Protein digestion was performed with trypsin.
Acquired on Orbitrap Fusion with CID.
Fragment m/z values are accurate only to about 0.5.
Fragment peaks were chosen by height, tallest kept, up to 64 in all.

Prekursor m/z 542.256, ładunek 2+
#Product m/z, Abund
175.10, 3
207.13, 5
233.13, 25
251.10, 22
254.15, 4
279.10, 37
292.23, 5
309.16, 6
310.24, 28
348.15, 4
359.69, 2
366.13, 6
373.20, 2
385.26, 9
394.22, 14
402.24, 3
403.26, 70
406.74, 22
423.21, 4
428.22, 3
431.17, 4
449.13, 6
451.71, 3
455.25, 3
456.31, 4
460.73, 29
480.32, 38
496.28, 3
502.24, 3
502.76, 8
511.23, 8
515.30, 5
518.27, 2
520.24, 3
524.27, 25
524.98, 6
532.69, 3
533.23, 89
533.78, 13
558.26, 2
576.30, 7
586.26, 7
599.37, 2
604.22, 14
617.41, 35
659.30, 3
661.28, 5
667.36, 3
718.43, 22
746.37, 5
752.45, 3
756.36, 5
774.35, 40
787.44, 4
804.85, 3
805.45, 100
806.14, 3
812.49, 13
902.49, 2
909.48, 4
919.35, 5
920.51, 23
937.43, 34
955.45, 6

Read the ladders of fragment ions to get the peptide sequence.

Taking the precursor at m/z 542.256 with its charge of 2+, we get a neutral mass of 1082.497 Da.

y series | from C-terminus | start H2O + H+ (19.018):
y2 310.24: +291.22 = a gap that may be C(+57.02) + M, or K/Q + Y (this step gives no order)
y3 423.21: +112.97 = L/I
y4 480.32: +57.11 = G
y5 617.41: +137.09 = H
y6 718.43: +101.02 = T
y7 805.45: +87.02 = S
y8 920.51: +115.06 = D
How far from the last y ion to MH+? 162.99 = Y

For the b series, read from the N-terminus and start from a proton (1.007):
b2 279.10: +278.09 = a gap that may be D + Y, or F + M, or M + M(+15.99) (this step gives no order)
b3 366.13: +87.03 = S
b5 604.22: +238.09 = a gap that may be H + T (this step gives no order)
b6 661.28: +57.06 = G
b7 774.35: +113.07 = L/I
b8 937.43: +163.08 = Y
From the last b ion to the whole peptide (MH+, less water): 128.06 = K/Q

YDSTHGIYK is the matched peptide, and its calculated mass is 1082.503 Da. Note that the steps do not separate L from I or K from Q.

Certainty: high, 99%
Annotated peaks:
a2: 251.10
b2: 279.10
y2-H2O: 292.23
y5++: 309.16
y2: 310.24
b3-H2O: 348.15
y6++: 359.69
b3: 366.13
y7-H2O++: 394.22
y7++: 403.26
y3: 423.21
b4-H2O: 449.13
y8++: 460.73
y4: 480.32
precursor-H2O++: 533.23
a5: 576.30
b5-H2O: 586.26
y5-H2O: 599.37
b5: 604.22
y5: 617.41
b6: 661.28
y6: 718.43
a7: 746.37
b7-H2O: 756.36
b7: 774.35
y7-H2O: 787.44
y7: 805.45
y8-H2O: 902.49
a8: 909.48
b8-H2O: 919.35
y8: 920.51
b8: 937.43